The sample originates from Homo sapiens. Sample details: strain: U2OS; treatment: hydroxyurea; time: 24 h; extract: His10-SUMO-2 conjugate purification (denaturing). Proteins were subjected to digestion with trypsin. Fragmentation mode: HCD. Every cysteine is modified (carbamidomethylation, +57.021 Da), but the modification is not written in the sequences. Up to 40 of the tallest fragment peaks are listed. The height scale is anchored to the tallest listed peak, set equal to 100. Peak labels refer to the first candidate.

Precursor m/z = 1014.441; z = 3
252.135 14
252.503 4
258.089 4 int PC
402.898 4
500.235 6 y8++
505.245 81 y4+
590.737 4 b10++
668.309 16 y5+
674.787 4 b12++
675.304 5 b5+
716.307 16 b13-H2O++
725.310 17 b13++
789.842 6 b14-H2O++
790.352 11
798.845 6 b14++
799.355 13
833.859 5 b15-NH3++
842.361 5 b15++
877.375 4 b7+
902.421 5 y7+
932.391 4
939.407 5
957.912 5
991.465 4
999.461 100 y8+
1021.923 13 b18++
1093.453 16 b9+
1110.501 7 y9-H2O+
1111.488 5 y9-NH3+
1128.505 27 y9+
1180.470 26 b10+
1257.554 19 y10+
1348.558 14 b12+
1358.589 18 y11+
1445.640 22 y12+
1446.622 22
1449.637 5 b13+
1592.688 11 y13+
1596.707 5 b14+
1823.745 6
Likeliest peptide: KKCEESDSESPATFSTEEPSFYPCTK, 99%
Molecular formula: C129H193N31O50S2; Share of listed intensity explained: 84%; Source protein: Zinc finger protein 644 (ZNF644, Q9H582); Neutral mass: 3040.301 Da